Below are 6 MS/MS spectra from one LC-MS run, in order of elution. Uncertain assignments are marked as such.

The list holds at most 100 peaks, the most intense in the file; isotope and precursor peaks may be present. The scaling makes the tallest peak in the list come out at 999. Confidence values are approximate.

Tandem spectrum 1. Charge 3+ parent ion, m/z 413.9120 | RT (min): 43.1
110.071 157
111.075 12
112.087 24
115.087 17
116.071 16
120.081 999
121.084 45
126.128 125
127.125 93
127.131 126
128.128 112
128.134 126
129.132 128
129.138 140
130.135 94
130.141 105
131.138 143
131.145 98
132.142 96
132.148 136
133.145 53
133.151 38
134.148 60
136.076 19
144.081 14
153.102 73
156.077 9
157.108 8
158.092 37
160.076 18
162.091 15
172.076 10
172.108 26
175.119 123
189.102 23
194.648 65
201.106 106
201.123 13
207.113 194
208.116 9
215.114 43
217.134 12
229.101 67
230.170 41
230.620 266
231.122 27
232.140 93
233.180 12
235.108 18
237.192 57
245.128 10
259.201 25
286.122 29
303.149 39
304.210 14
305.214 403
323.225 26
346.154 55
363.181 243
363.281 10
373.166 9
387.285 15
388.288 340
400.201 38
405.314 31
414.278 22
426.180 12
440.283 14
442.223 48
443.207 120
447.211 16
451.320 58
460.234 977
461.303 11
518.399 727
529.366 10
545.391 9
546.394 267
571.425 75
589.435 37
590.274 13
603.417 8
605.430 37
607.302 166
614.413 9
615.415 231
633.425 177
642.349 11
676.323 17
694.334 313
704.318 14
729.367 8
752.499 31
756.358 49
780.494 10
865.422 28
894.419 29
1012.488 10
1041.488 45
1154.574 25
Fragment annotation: 175.12 -> y(1) +R, 232.14 -> y(2) +G, 363.18 -> y(3) +M, 460.23 -> y(4) +P, 230.62 -> y(4)++, 607.30 -> y(5) +F, 694.33 -> y(6) +S, 546.39 -> b(2) +K(tmtpro)L, 633.43 -> b(3) +S, 780.49 -> b(4) +F, 157.11 -> y(1)-H2O, 158.09 -> y(1)-NH3, 215.11 -> y(2)-NH3, 346.15 -> y(3)-NH3, 442.22 -> y(4)-H2O, 443.21 -> y(4)-NH3, 590.27 -> y(5)-NH3, 676.32 -> y(6)-H2O, 529.37 -> b(2)-NH3, 615.42 -> b(3)-H2O, 405.31 -> a(1), 518.40 -> a(2), 605.43 -> a(3), 752.50 -> a(4), 201.11 -> int PM-CO, 201.12 -> int LS, 207.11 -> int SF-CO, 217.13 -> int FP-CO, 229.10 -> int PM, 235.11 -> int SF, 245.13 -> int FP, 286.12 -> int PMG, 112.09 -> imm. R-NH3, 120.08 -> imm. F, 305.21 -> whole tag, 126.13 -> reporter, 127.13 -> reporter, 127.13 -> reporter, 128.13 -> reporter, 128.13 -> reporter, 129.13 -> reporter, 129.14 -> reporter, 130.14 -> reporter, 130.14 -> reporter, 131.14 -> reporter, 131.15 -> reporter, 132.14 -> reporter, 132.15 -> reporter, 133.15 -> reporter, 133.15 -> reporter, 134.15 -> reporter, 121.08 -> imm. F M+1, 208.12 -> int SF-CO M+1, 231.12 -> y(4)++ M+1
Proposed peptide: K(tmtpro)LSFPMGR
Reliability: 0.75
Runners-up: (tmtpro)-KLSFPMGR, probability 0.20
These differ only in where the modification sits.
Observed mass: 1238.714 Da

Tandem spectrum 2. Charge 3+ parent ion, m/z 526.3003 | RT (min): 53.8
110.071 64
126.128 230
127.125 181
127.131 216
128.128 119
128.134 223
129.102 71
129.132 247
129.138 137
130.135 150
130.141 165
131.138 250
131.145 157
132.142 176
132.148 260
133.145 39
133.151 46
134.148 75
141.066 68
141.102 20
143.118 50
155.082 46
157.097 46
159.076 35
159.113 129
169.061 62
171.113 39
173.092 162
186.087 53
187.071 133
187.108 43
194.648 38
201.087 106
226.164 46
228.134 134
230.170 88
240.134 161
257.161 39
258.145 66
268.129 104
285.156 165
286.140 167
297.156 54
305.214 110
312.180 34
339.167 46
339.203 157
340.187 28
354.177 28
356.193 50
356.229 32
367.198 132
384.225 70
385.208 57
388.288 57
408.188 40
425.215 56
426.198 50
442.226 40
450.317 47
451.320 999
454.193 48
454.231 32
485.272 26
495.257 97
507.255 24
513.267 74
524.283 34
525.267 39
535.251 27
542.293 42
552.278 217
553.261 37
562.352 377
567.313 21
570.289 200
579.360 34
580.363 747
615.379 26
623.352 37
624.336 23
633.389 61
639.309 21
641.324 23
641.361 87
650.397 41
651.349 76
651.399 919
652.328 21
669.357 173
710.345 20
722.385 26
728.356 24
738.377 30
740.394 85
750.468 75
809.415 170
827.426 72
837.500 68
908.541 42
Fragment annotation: 451.32 -> y(1) +K(tmtpro), 226.16 -> y(1)++, 580.36 -> y(2) +E, 651.40 -> y(3) +A, 750.47 -> y(4) +V, 837.50 -> y(5) +S, 908.54 -> y(6) +A, 187.07 -> b(2) +EG, 286.14 -> b(3) +V, 385.21 -> b(4) +V, 513.27 -> b(5) +Q, 570.29 -> b(6) +G, 669.36 -> b(7) +V, 740.39 -> b(8) +A, 827.43 -> b(9) +S, 562.35 -> y(2)-H2O, 633.39 -> y(3)-H2O, 169.06 -> b(2)-H2O, 268.13 -> b(3)-H2O, 367.20 -> b(4)-H2O, 495.26 -> b(5)-H2O, 552.28 -> b(6)-H2O, 553.26 -> b(6)-NH3, 651.35 -> b(7)-H2O, 652.33 -> b(7)-NH3, 722.39 -> b(8)-H2O, 809.42 -> b(9)-H2O, 159.08 -> a(2), 258.15 -> a(3), 485.27 -> a(5), 542.29 -> a(6), 641.36 -> a(7), 129.10 -> int GV-CO, 143.12 -> int VA-CO, 157.10 -> int GV, 159.11 -> int SV-CO, 171.11 -> int VA, 173.09 -> int AE-CO, 186.09 -> int QG, 187.11 -> int SV, 201.09 -> int AE, 228.13 -> int VQ, 285.16 -> int VQG, 356.19 -> int QGVA, 384.23 -> int GVVQ, 305.21 -> whole tag, 126.13 -> reporter, 127.13 -> reporter, 127.13 -> reporter, 128.13 -> reporter, 128.13 -> reporter, 129.13 -> reporter, 129.14 -> reporter, 130.14 -> reporter, 130.14 -> reporter, 131.14 -> reporter, 131.15 -> reporter, 132.14 -> reporter, 132.15 -> reporter, 133.15 -> reporter, 133.15 -> reporter, 134.15 -> reporter
Proposed peptide: EGVVQGVASVAEK(tmtpro)
Reliability: 0.99
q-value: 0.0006
Taxon: Rattus norvegicus
Observed mass: 1575.879 Da
Order not fixed by the main ion series: E1-G2

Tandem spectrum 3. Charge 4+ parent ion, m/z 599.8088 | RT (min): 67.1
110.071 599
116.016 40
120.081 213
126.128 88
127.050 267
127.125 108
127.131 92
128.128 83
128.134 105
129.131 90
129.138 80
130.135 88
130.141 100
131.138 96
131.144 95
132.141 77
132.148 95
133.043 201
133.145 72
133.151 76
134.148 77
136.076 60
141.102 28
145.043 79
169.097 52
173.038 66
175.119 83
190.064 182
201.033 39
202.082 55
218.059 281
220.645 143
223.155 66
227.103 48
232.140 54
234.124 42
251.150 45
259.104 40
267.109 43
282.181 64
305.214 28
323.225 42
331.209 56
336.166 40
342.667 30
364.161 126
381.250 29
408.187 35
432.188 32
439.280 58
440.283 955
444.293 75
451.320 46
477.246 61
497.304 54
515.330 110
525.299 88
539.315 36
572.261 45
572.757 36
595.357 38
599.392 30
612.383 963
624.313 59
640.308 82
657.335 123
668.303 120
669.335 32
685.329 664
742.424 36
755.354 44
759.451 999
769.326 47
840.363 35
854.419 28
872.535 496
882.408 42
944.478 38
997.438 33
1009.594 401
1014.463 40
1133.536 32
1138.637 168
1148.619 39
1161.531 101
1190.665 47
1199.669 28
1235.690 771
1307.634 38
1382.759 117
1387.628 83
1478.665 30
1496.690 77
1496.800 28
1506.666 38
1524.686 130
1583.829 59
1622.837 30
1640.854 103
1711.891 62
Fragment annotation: 175.12 -> y(1) +R, 232.14 -> y(2) +G, 331.21 -> y(3) +V, 444.29 -> y(4) +L, 515.33 -> y(5) +A, 612.38 -> y(6) +P, 759.45 -> y(7) +F, 872.54 -> y(8) +I, 1009.59 -> y(9) +H, 1138.64 -> y(10) +E, 1235.69 -> y(11) +P, 1382.76 -> y(12) +F, 1496.80 -> y(13) +N, 1583.83 -> y(14) +S, 1640.85 -> y(15) +G, 1711.89 -> y(16) +A, 685.33 -> b(3) +(tmtpro)-C(cam)GY, 1014.46 -> b(7), 1161.53 -> b(8) +F, 1387.63 -> b(10) +PE, 1524.69 -> b(11) +H, 595.36 -> y(6)-NH3, 742.42 -> y(7)-NH3, 1622.84 -> y(15)-H2O, 882.41 -> b(6)-H2O, 997.44 -> b(7)-NH3, 1506.67 -> b(11)-H2O, 657.34 -> a(3), 1133.54 -> a(8), 1496.69 -> a(11), 141.10 -> int PA-CO, 169.10 -> int PA, 202.08 -> int SN, 223.16 -> int HI-CO, 227.10 -> int PE, 251.15 -> int HI, 259.10 -> int GSN, 267.11 -> int EH, 282.18 -> int PAL, 364.16 -> int PEH, 381.25 -> int PALV, 477.25 -> int PEHI, 624.31 -> int PEHIF, 110.07 -> imm. H, 120.08 -> imm. F, 133.04 -> imm. C(cam), 136.08 -> imm. Y, 305.21 -> whole tag, 126.13 -> reporter, 127.13 -> reporter, 127.13 -> reporter, 128.13 -> reporter, 128.13 -> reporter, 129.13 -> reporter, 129.14 -> reporter, 130.14 -> reporter, 130.14 -> reporter, 131.14 -> reporter, 131.14 -> reporter, 132.14 -> reporter, 132.15 -> reporter, 133.15 -> reporter, 133.15 -> reporter, 134.15 -> reporter
Proposed peptide: (tmtpro)-C(cam)GYAGSNFPEHIFPALVGR
Reliability: 0.99
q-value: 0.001
Taxon: Rattus norvegicus
Observed mass: 2395.206 Da
Order not fixed by the main ion series: C1-Y3

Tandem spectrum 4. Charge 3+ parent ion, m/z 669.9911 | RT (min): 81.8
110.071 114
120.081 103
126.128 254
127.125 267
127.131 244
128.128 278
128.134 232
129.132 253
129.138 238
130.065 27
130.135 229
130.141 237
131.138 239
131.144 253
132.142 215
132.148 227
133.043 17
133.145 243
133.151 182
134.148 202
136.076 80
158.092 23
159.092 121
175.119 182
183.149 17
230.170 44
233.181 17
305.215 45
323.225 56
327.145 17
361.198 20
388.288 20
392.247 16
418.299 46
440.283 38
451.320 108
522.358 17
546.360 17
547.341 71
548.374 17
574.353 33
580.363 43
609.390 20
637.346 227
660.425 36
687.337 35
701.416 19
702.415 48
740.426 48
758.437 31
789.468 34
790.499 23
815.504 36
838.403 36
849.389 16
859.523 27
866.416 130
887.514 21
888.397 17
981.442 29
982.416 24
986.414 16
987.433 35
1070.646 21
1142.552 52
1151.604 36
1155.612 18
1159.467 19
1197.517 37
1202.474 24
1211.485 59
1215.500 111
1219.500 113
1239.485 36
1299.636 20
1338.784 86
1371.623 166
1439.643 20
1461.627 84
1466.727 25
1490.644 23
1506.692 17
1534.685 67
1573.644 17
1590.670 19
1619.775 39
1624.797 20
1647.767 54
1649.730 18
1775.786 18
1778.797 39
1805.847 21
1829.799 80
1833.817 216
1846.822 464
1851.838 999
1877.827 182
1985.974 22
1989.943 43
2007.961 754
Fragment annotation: 175.12 -> y(1) +R, 361.20 -> y(2) +W, 637.35 -> y(4) +YL, 866.42 -> y(6) +ND, 981.44 -> y(7) +D, 1219.50 -> y(9) +SE(na), 1461.63 -> y(11) +LE, 1590.67 -> y(12) +E, 418.30 -> b(1) +(tmtpro)-I, 547.34 -> b(2) +E, 660.43 -> b(3) +L, 789.47 -> b(4) +E, 1142.55 -> b(7) +SE(na)D, 1371.62 -> b(9) +ND, 1534.69 -> b(10) +Y, 1647.77 -> b(11) +L, 158.09 -> y(1)-NH3, 849.39 -> y(6)-NH3, 1202.47 -> y(9)-NH3, 1573.64 -> y(12)-NH3, 1506.69 -> a(10), 1619.78 -> a(11), 2007.96 -> parent, 136.08 -> imm. Y, 159.09 -> imm. W, 305.22 -> whole tag, 126.13 -> reporter, 127.13 -> reporter, 127.13 -> reporter, 128.13 -> reporter, 128.13 -> reporter, 129.13 -> reporter, 129.14 -> reporter, 130.14 -> reporter, 130.14 -> reporter, 131.14 -> reporter, 131.14 -> reporter, 132.14 -> reporter, 132.15 -> reporter, 133.15 -> reporter, 133.15 -> reporter, 134.15 -> reporter
Proposed peptide: (tmtpro)-IELESEDNDYLWR with a sodium ion in place of a proton (+21.982 Da); the site is not settled
Reliability: 0.90
Observed mass: 2006.951 Da

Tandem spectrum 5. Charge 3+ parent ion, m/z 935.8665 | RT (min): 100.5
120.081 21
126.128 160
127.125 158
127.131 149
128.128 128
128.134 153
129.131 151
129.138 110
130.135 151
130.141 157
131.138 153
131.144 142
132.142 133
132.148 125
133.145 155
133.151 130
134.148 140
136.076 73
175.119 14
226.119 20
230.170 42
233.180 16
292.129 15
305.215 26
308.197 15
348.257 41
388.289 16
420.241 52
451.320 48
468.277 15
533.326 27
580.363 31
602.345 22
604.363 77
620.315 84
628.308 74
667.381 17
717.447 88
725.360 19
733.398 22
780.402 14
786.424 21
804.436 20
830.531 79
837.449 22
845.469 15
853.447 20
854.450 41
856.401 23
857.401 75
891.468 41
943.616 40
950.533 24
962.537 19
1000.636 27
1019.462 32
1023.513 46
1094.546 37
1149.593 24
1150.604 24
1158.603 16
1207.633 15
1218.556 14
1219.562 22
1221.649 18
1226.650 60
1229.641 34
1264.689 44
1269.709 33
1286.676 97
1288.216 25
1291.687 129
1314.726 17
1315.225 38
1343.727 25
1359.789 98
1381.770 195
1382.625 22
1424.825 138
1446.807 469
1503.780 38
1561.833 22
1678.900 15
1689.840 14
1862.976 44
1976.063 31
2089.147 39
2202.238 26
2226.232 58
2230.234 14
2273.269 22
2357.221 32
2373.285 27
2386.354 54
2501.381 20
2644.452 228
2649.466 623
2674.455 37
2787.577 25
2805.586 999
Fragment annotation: 451.32 -> y(1) +K(tmtpro), 580.36 -> y(2) +E, 1446.81 -> y(7), 1561.83 -> y(8) +D, 1862.98 -> y(11) +GML, 1976.06 -> y(12) +L, 2089.15 -> y(13) +L, 2202.24 -> y(14) +I, 2273.27 -> y(15) +A, 2386.35 -> y(16) +L, 420.24 -> b(1) +(tmtpro)-D, 533.33 -> b(2) +L, 604.36 -> b(3) +A, 717.45 -> b(4) +I, 830.53 -> b(5) +L, 943.62 -> b(6) +L, 1000.64 -> b(7) +G, 1359.79 -> b(10) +MLD, 1678.90 -> b(13) +PAE(na), 2226.23 -> b(15) +K(tmtpro)D, 2805.59 -> parent, 305.22 -> whole tag, 126.13 -> reporter, 127.13 -> reporter, 127.13 -> reporter, 128.13 -> reporter, 128.13 -> reporter, 129.13 -> reporter, 129.14 -> reporter, 130.14 -> reporter, 130.14 -> reporter, 131.14 -> reporter, 131.14 -> reporter, 132.14 -> reporter, 132.15 -> reporter, 133.15 -> reporter, 133.15 -> reporter, 134.15 -> reporter
Proposed peptide: (tmtpro)-DLAILLGMLDPAEK(tmtpro)DEK(tmtpro), carrying a sodium ion in place of a proton (+21.982 Da) at an undetermined site
Reliability: 0.90
Taxon: Rattus norvegicus
Observed mass: 2804.578 Da

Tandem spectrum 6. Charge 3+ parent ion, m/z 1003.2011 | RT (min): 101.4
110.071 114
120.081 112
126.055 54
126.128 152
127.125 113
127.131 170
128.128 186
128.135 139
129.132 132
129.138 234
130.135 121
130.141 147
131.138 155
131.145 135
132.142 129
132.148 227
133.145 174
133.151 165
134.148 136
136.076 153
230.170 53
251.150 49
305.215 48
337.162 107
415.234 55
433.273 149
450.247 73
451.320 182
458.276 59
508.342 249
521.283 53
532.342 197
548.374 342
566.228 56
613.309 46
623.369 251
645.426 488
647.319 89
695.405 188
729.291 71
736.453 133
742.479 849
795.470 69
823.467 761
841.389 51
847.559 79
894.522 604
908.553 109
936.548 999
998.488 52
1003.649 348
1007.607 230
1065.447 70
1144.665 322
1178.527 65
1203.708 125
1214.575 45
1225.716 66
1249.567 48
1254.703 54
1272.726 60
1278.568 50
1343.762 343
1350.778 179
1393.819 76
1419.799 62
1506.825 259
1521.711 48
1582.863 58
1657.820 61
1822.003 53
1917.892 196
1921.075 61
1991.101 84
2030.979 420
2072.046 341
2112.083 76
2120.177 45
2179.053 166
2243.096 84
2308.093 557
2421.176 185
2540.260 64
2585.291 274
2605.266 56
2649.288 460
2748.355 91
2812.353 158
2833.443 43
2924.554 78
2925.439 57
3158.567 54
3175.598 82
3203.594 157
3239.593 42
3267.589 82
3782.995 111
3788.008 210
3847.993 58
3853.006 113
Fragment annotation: 451.32 -> y(1) +K(tmtpro), 508.34 -> y(2) +G, 623.37 -> y(3) +D, 736.45 -> y(4) +I, 894.52 -> y(6) +AS, 1007.61 -> y(7) +I, 1144.67 -> y(8) +H, 1272.73 -> y(9) +Q, 1343.76 -> y(10) +A, 1506.83 -> y(11) +Y, 1657.82 -> y(12) +C(triox), 2072.05 -> y(16), 433.27 -> b(1) +(tmtpro)-Q, 532.34 -> b(2) +V, 695.41 -> b(3) +Y, 823.47 -> b(4) +Q, 936.55 -> b(5) +L, 1203.71 -> b(8) +PGL, 1350.78 -> b(9) +F, 1254.70 -> y(9)-H2O, 2540.26 -> b(20)-NH3, 795.47 -> a(4), 908.55 -> a(5), 251.15 -> int HI, 337.16 -> int AQH, 415.23 -> int PGLF, 450.25 -> int AQHI, 566.23 -> int PGLFC(triox), 729.29 -> int PGLFC(triox)Y, 110.07 -> imm. H, 120.08 -> imm. F, 136.08 -> imm. Y, 305.22 -> whole tag, 126.13 -> reporter, 127.13 -> reporter, 127.13 -> reporter, 128.13 -> reporter, 128.14 -> reporter, 129.13 -> reporter, 129.14 -> reporter, 130.14 -> reporter, 130.14 -> reporter, 131.14 -> reporter, 131.15 -> reporter, 132.14 -> reporter, 132.15 -> reporter, 133.15 -> reporter, 133.15 -> reporter, 134.15 -> reporter
Proposed peptide: (tmtpro)-QVYQLPGLFC(triox)YAQHIASIDGK(tmtpro)
Reliability: 0.90
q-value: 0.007
Observed mass: 3006.581 Da
Order not fixed by the main ion series: P6-L8, A16-S17

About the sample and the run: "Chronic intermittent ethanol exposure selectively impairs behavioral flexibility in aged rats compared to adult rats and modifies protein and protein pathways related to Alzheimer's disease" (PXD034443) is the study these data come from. The sample analysed here came from Rattus norvegicus. Recorded for this sample: material: hippocampus; time: young adult (8 weeks old at start); tmt mix: ethanol gavage and water gavage rats; fraction: 13. Protein cleavage by trypsin. Recorded on Q Exactive HF.